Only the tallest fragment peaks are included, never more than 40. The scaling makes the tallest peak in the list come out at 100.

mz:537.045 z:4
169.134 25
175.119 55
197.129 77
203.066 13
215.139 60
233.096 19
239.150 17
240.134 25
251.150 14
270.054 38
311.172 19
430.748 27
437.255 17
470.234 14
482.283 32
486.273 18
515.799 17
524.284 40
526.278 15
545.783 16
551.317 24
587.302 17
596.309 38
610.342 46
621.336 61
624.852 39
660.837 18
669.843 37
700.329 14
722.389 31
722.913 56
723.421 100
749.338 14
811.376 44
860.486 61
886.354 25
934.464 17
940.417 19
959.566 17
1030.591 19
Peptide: EISDQKPVFAAVHLQGLHR
Certainty: 0.99
PTMs: none
Cleavages seen: 9 of 18
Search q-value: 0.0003
Taxon: Trichuris suis
Precursor neutral mass: 2144.151 Da
Stretches of unproven order: E1-K6, P7-V8, A11-V12, G16-H18
Labelled peaks: 169.134 internal-PV-CO, 175.119 y1, 197.129 internal-PV, 203.066 internal-SD, 215.139 a2, 251.150 internal-HL, 430.748 y7++, 482.283 y4, 486.273 internal-PVFAA, 515.799 y9++, 551.317 y10++, 610.342 y5, 624.852 y11++, 722.913 y13++, 723.421 y6, 860.486 y7, 1030.591 y9

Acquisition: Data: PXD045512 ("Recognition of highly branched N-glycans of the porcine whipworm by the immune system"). The sample originates from Trichuris suis. Proteins were subjected to digestion with trypsin. The mass spectrometer used for acquisition was Q Exactive.